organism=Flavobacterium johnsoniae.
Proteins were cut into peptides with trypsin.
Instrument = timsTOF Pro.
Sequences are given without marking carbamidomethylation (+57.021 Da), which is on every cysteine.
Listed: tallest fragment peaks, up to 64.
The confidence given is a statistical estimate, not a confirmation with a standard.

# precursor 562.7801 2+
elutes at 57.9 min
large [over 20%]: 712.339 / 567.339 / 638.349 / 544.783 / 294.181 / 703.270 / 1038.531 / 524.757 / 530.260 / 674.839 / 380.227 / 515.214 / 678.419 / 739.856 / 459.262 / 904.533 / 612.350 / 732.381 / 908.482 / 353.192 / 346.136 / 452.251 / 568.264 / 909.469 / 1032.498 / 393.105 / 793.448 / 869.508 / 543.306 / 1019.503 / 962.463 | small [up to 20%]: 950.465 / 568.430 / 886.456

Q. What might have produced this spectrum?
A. SEDDIIASFK, 99%

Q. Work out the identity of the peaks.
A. 294.181: y2; 452.251: y4; 678.419: y6; 793.448: y7; 908.482: y8; 1019.503: y9-H2O

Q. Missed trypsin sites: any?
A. No.

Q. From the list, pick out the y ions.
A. y2, y4, y6, y7 and y8.

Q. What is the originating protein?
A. Penicillin-binding protein 1A (mrcA, Q8KRN9), residues 383 to 392; the same sequence is also encoded elsewhere (other genes: 1).

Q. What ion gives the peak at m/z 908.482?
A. The identity of the m/z 908.482 peak is y8: the last 8 residues (DDIIASFK), charge 1+.